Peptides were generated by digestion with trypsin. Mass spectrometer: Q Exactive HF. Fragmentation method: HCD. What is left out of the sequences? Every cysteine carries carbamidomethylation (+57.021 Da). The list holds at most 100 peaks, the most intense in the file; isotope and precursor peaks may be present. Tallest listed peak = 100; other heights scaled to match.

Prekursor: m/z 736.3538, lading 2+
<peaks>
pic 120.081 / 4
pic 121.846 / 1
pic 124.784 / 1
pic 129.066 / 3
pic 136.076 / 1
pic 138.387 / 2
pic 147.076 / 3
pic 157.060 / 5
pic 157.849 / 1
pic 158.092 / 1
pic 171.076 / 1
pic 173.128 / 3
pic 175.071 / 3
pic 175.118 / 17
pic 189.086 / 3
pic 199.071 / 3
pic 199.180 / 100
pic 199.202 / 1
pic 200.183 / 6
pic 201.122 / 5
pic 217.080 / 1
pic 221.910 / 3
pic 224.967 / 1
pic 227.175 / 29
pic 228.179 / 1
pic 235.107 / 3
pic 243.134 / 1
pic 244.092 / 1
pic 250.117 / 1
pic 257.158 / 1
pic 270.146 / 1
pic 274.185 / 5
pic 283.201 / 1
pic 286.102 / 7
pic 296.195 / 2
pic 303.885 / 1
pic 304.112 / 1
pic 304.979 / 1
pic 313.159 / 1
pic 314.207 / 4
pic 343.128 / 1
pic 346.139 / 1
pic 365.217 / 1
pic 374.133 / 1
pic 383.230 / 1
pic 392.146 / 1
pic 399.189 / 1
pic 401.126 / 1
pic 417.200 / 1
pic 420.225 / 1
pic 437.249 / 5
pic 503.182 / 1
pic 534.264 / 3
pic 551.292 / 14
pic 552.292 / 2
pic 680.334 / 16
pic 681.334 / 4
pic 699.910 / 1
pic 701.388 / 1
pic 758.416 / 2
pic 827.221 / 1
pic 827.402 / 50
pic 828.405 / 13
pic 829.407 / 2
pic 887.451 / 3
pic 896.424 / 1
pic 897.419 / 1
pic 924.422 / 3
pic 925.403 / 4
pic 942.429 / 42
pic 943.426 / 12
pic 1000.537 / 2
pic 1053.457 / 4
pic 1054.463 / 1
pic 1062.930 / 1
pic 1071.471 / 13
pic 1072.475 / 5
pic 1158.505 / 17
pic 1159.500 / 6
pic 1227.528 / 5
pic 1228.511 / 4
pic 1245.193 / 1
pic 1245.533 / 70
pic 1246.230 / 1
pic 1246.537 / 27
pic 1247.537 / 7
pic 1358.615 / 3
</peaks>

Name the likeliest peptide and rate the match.
LISSEN(deam)FENYVR
Posterior probability: 99%

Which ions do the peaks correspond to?
y1 at 175.118; y2 at 274.185; y3 at 437.249; y4 at 551.292; y5 at 680.334; y6 at 827.402; y7 at 942.429; y8 at 1071.471; y9 at 1158.505; y10 at 1245.533; y11 at 1358.615; b2 at 227.175; b3 at 314.207; y1-NH3 at 158.092; y2-NH3 at 257.158; y3-NH3 at 420.225; y4-NH3 at 534.264; y7-H2O at 924.422; y7-NH3 at 925.403; y8-H2O at 1053.457; y10-H2O at 1227.528; y10-NH3 at 1228.511; b3-H2O at 296.195; b4-H2O at 383.230; a2 at 199.180; int(SS-CO) at 147.076; int(SS-H2O) at 157.060; int(IS-CO) at 173.128; int(SS) at 175.071; int(SE-CO) at 189.086; int(SE-H2O) at 199.071; int(IS) at 201.122; int(SE) at 217.080; int(EN) at 244.092; int(SSE-H2O) at 286.102; int(SSE) at 304.112; int(EN(deam)F-H2O) at 374.133; int(EN(deam)F) at 392.146; immonium F at 120.081; immonium Y at 136.076; a2 isotope at 200.183; b2 isotope at 228.179; y4 isotope at 552.292; y5 isotope at 681.334; y6 isotope at 828.405; y6 2nd isotope at 829.407; y7 isotope at 943.426; y8-H2O isotope at 1054.463; y8 isotope at 1072.475; y9 isotope at 1159.500; y10 isotope at 1246.537; y10 2nd isotope at 1247.537

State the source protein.
Fatty acid-binding protein 9 (Fabp9, O08716), residues 11 to 22 (not unique: other genes encoding it, 1).